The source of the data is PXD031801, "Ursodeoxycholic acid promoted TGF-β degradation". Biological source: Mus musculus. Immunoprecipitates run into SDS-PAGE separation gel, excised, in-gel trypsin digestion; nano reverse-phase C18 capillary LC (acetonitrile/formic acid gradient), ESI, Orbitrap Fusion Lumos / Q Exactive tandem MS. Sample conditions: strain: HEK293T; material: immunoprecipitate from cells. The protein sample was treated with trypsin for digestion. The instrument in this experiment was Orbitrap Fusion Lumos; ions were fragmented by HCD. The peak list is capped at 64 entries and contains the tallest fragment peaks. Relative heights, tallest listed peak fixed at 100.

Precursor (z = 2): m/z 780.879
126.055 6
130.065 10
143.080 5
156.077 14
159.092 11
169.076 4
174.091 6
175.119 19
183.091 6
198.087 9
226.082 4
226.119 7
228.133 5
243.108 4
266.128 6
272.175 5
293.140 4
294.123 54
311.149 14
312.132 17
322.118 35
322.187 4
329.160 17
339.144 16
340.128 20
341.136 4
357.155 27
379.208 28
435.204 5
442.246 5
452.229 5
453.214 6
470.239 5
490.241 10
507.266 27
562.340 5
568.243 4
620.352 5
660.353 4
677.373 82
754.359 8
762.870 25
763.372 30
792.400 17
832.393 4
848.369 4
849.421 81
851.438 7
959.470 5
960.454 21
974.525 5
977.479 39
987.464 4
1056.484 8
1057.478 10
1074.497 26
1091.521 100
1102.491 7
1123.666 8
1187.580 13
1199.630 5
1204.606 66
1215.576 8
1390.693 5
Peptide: [Acetyl]-QWLNQGDGIQGFR (confidence 70%)
Neutral mass: 1559.743 Da
Peaks accounted for: a1 = 143.080, W immonium = 159.092, y1 = 175.119, LN internal = 228.133, NQ internal = 243.108, y2 = 322.187, a2 = 329.160, b2-H2O = 339.144, b2-NH3 = 340.128, b2 = 357.155, y3 = 379.208, a3 = 442.246, b3-H2O = 452.229, b3-NH3 = 453.214, b3 = 470.239, y4-NH3 = 490.241, y4 = 507.266, y5 = 620.352, y6 = 677.373, y7 = 792.400, y8-NH3 = 832.393, y8 = 849.421, y9-H2O = 959.470, y9-NH3 = 960.454, y9 = 977.479, y10-NH3 = 1074.497, y10 = 1091.521, y11-NH3 = 1187.580, y11 = 1204.606, y12 = 1390.693